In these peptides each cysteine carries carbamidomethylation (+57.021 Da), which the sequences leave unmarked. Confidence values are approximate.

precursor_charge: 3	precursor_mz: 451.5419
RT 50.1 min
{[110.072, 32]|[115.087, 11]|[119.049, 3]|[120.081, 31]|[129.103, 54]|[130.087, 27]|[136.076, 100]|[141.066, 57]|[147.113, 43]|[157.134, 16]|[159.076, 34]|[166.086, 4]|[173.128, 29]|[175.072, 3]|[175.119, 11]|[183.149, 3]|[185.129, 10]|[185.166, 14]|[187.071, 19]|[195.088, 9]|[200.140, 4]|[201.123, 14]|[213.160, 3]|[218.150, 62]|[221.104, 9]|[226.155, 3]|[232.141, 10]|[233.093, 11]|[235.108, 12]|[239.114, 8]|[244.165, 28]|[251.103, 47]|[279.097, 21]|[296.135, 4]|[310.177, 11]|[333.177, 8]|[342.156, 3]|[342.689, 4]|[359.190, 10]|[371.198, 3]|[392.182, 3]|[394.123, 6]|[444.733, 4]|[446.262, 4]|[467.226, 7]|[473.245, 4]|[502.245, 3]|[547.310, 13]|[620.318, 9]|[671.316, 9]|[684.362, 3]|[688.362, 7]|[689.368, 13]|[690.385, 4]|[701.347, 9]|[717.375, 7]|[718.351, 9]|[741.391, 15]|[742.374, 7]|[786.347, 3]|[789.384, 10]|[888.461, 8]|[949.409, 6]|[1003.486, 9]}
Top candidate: ADYDFGHTLDAK
Certainty: 99%
Mods: none; Theoretical neutral mass: 1351.6044 Da; Mass error: -0.4 ppm; Backbone bonds with an ion: 10 of 11; From protein: Protein disulfide-isomerase (A0A3Q7GX88); Species: Solanum lycopersicum; Precursor neutral mass: 1351.604 Da
Ions assigned:
136.076	immonium Y
218.150	y2
129.103	y1-H2O
251.103	int DY-CO
147.113	y1
159.076	a2
110.072	immonium H
120.081	immonium F
130.087	y1-NH3
279.097	int DY
187.071	b2
741.391	y7
201.123	y2-NH3
547.310	y5
1003.486	y9
221.104	int HT-H2O
195.088	int GH
888.461	y8
333.177	y3
239.114	int HT
467.226	int HTLD
394.123	int DYD
446.262	y4
296.135	int GHT
444.733	y8²⁺
200.140	y2-H2O
342.689	y6²⁺
502.245	y9²⁺
684.362	y6
342.156	int FGH
371.198	y7²⁺

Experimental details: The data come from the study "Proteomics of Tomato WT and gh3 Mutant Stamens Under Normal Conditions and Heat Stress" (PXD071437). In terms of species, the sample is from Solanum lycopersicum. Sample details: strain: Micro-Tom; material: stamens from 10 mm floral buds. The proteins underwent trypsin digestion. Measurements were performed with Q Exactive as the instrument.